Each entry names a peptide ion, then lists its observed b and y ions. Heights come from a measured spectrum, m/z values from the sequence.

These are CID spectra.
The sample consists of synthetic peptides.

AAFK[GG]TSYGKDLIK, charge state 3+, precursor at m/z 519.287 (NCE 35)
337.216 1 y6++
373.281 4 y3+
418.747 3 y7++
462.263 4 y8++
488.308 1 y4+
512.787 10 y9++
532.288 2 b4+
592.291 4 b10++
633.856 23 y10++
648.833 3 b11++
673.424 3 y6+
705.375 2 b12++
707.390 100 y11++
720.367 1 b6+
742.909 13 y12++
1024.567 1 y9+

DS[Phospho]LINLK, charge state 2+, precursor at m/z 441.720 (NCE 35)
147.113 13 y1+
244.166 6 y4++
260.197 36 y2+
283.033 22 b2+
300.708 5 y5++
374.240 100 y3+
384.207 48 y6++
396.117 24 b3+
487.324 76 y4+
509.201 48 b4+
600.408 37 y5+
623.244 38 b5+
736.328 12 b6+
767.406 4 y6+

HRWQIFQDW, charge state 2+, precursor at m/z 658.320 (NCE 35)
205.097 2 y1+
294.167 9 b2+
320.124 8 y2+
361.198 3 b5++
434.732 8 b6++
448.183 5 y3+
480.247 2 b3+
498.762 32 b7++
556.275 100 b8++
595.251 14 y4+
608.305 16 b4+
708.335 4 y5+
721.389 38 b5+
836.394 2 y6+
868.458 21 b6+
996.516 14 b7+
1022.473 7 y7+
1111.543 5 b8+
1178.574 2 y8+

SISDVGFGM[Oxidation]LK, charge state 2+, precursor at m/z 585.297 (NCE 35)
201.123 17 b2+
260.197 3 y2+
288.155 4 b3+
403.182 9 b4+
407.232 5 y3+
464.254 26 y4+
485.239 25 y9++
502.251 29 b5+
541.781 6 y10++
559.272 8 b6+
611.322 15 y5+
668.344 88 y6+
706.341 10 b7+
763.362 2 b8+
767.412 14 y7+
882.439 11 y8+
910.398 5 b9+
969.471 100 y9+
1023.482 4 b10+

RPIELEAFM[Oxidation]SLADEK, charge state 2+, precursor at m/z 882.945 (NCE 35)
276.155 25 y2+
391.182 12 y3+
462.219 25 y4+
496.288 12 b4+
662.336 25 y6+
738.414 38 b6+
745.371 25 b13++
809.452 50 b7+
956.520 50 b8+
1027.476 12 y9+
1103.555 25 b9+
1190.587 12 b10+
1303.672 38 b11+
1374.709 38 b12+
1489.736 100 b13+
1618.778 25 b14+

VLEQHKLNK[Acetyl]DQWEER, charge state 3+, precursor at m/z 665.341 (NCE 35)
213.160 7 b2+
304.162 15 y2+
310.145 1 y4++
342.202 4 b3+
374.175 2 y5++
424.753 2 b7++
433.204 10 y3+
470.261 2 b4+
481.775 5 b8++
516.741 3 y7++
566.827 11 b9++
573.762 5 y8++
607.320 8 b5+
619.283 19 y4+
624.341 17 b10++
630.304 7 y9++
688.370 5 b11++
694.352 18 y10++
735.415 4 b6+
747.342 19 y5+
762.881 48 y11++
781.410 6 b12++
826.911 21 y12++
845.931 18 b13++
848.499 4 b7+
862.369 15 y6+
891.432 100 y13++
910.452 16 b14++
947.974 11 y14++
962.542 2 b8+
1032.474 7 y7+
1146.517 5 y8+
1247.674 1 b10+
1259.601 4 y9+
1387.696 2 y10+

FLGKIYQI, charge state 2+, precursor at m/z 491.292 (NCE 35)
260.160 5 y2+
261.160 36 b2+
417.758 19 y7++
423.224 6 y3+
425.745 43 b7++
446.276 8 b4+
536.308 3 y4+
559.360 6 b5+
721.424 100 y6+
722.424 46 b6+
834.508 5 y7+
850.482 32 b7+

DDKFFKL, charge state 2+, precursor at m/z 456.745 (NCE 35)
132.102 3 y1+
231.061 6 b2+
260.197 7 y2+
327.150 1 b5++
341.718 31 y5++
359.156 4 b3+
391.198 26 b6++
399.231 100 y6++
407.265 11 y3+
506.225 8 b4+
554.334 24 y4+
653.293 26 b5+
682.429 8 y5+
781.388 16 b6+

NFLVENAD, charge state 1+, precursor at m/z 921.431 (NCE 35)
375.203 18 b3+
448.167 5 y4+
474.271 18 b4+
547.236 11 y5+
603.314 18 b5+
660.320 9 y6+
717.357 17 b6+
788.394 100 b7+
807.388 4 y7+

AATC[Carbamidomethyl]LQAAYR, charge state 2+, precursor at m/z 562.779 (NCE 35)
175.119 6 y1+
244.129 6 b3+
338.182 41 y2+
404.160 5 b4+
409.219 26 y3+
441.219 8 y7++
480.257 42 y4+
491.742 100 y8++
517.244 22 b5+
527.261 6 y9++
608.315 50 y5+
645.302 21 b6+
716.340 18 b7+
721.399 29 y6+
787.377 27 b8+
881.430 18 y7+
950.440 16 b9+
982.477 11 y8+

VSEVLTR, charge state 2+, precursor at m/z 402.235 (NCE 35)
175.119 23 y1+
187.108 38 b2+
276.167 25 y2+
309.184 5 y5++
316.150 20 b3+
352.701 6 y6++
389.251 53 y3+
415.219 18 b4+
488.319 47 y4+
528.303 10 b5+
617.362 100 y5+
629.350 4 b6+
704.394 37 y6+